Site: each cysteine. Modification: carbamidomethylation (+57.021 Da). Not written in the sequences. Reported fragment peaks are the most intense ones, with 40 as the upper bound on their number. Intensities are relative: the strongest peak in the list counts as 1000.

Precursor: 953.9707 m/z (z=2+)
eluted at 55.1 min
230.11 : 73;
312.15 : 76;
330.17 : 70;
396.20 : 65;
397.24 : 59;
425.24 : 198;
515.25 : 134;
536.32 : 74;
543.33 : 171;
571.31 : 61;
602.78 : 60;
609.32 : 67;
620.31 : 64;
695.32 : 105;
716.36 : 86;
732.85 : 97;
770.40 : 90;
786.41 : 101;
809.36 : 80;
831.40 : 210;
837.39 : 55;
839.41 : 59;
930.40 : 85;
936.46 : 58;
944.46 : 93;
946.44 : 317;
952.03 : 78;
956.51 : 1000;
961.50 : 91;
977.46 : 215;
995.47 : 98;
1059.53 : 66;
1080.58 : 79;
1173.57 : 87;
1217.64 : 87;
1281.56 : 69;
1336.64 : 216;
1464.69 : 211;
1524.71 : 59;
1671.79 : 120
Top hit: EVTIQYNLCNEPWIK
Reliability: high
Next best: none close
Chemical formula: C86H131N21O26S
Calculated mass: 1905.9295 Da
Precursor error: -1.4 ppm
Bonds covered: 8 of 14
Measured neutral mass: 1905.927 Da
Order not fixed by the main ion series: E1-T3, N10-E11, P12-K15
Marked peaks: 543.33 [y4+]; 786.41 [y6+]; 946.44 [y7+]; 1059.53 [y8+]; 1173.57 [y9+]; 1336.64 [y10+]; 1464.69 [y11+]; 732.85 [y11++]; 330.17 [b3+]; 571.31 [b5+]; 961.50 [b8+]; 312.15 [b3-H2O+]; 425.24 [b4-H2O+]; 716.36 [b6-H2O+]; 944.46 [b8-NH3+]

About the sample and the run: The sample is from Arabidopsis thaliana. Recorded for this sample: extract: IgG bead affinity purification, in-gel tryptic digest. Protease for the digest: trypsin. The experiment used maXis as its mass spectrometer.